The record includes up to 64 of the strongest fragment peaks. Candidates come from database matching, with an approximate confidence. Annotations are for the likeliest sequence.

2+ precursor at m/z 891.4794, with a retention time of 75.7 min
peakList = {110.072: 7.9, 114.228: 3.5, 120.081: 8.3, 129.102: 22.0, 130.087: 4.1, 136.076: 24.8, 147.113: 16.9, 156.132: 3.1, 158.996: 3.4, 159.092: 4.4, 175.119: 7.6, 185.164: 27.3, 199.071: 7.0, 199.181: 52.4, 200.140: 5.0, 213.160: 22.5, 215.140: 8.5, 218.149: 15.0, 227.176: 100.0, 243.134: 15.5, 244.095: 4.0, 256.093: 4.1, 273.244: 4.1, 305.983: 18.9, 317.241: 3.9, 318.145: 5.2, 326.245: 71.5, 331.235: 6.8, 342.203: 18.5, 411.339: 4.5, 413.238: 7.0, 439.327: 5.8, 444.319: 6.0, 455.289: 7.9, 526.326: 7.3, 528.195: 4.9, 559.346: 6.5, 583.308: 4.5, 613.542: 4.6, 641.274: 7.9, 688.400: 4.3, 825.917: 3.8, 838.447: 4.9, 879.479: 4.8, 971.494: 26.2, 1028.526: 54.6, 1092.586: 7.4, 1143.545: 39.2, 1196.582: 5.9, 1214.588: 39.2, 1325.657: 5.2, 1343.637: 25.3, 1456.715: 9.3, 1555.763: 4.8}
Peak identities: y(1) = 147.113, y(2) = 218.149, y(3) = 331.235, y(4) = 444.319, y(5) = 559.346, y(6) = 688.400, y(9) = 971.494, y(10) = 1028.526, y(11) = 1143.545, y(12) = 1214.588, y(13) = 1343.637, y(14) = 1456.715, y(15) = 1555.763, b(2) = 227.176, b(3) = 326.245, b(4) = 439.327, y(1)-H2O = 129.102, y(1)-NH3 = 130.087, y(2)-H2O = 200.140, y(12)-H2O = 1196.582, y(16)-H2O 2+ = 825.917, a(2) = 199.181, internal IV-CO = 185.164, internal IV = 213.160, internal IE-CO = 215.140, internal IE = 243.134, internal ADG = 244.095, internal VIE = 342.203, internal VIEA = 413.238, internal IVIE = 455.289, internal PGEED = 528.195, internal PGEEDI = 641.274
Likeliest peptide: IIVIEADGPGEEDIIAK
P(correct): 99%
Mods: none
Explained intensity: 81%
From protein: Succinate-semialdehyde dehydrogenase (NAD(P)+) (sucD, Q185L7)
Location: 324-340
Taxon: Clostridioides difficile

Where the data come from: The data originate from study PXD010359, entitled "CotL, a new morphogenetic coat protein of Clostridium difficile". The sample was taken from Clostridioides difficile 630. The sample: strain: 630; material: spores; extract: total spore proteins, urea 8 M. Protease for the digest: trypsin. Spectra from Q Exactive HF, fragmentation method HCD.